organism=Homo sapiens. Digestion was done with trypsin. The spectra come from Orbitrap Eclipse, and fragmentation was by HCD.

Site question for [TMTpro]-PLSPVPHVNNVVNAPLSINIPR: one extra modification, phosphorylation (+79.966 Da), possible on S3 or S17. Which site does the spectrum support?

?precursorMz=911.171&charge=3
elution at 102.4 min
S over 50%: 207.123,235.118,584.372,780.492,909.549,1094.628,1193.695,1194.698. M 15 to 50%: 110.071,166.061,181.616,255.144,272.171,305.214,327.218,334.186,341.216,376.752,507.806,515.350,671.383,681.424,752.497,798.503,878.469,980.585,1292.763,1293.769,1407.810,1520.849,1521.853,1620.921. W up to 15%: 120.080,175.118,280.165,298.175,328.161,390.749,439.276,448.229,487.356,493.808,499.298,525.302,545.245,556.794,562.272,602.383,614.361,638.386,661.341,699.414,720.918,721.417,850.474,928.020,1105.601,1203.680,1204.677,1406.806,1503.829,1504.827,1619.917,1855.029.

Localized to S3: [TMTpro]-PLS[Phospho]PVPHVNNVVNAPLSINIPR. Ion(s) y8 at 909.549, y10 at 1094.628 and y11 at 1193.695: match for S3, no match for S17.

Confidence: secure, 99%
Assigned peaks:
175.118 y1 +R
272.171 y2 +P
499.298 y4 +NI
699.414 y6 +SI
909.549 y8 +PL
980.585 y9 +A
1094.628 y10 +N
1193.695 y11 +V
1292.763 y12 +V
1406.806 y13 +N
1520.849 y14 +N
1619.917 y15 +V
515.350 b2 +[TMTpro]-PL
878.469 b5 +S[Phospho]PV
556.794 b7^2 +PH
255.144 y2-NH3
1503.829 y14-NH3
584.372 b3-H3PO4
681.424 b4-H3PO4
780.492 b5-H3PO4
507.806 b7-H3PO4^2
614.361 b9-H3PO4^2
671.383 b10-H3PO4^2
720.918 b11-H3PO4^2
487.356 a2
850.474 a5
207.123 int PH-CO
235.118 int PH
280.165 int PLS-H2O
298.175 int PLS
328.161 int VNN
334.186 int VPH
341.216 int INI
448.229 int PHVN
525.302 int PLSIN
562.272 int PHVNN
638.386 int PLSINI
661.341 int PHVNNV
110.071 imm. H
305.214 tag ion
721.417 b11-H3PO4^2 M+1
1194.698 y11 M+1
1293.769 y12 M+1
1407.810 y13 M+1
1504.827 y14-NH3 M+1
1521.853 y14 M+1
1620.921 y15 M+1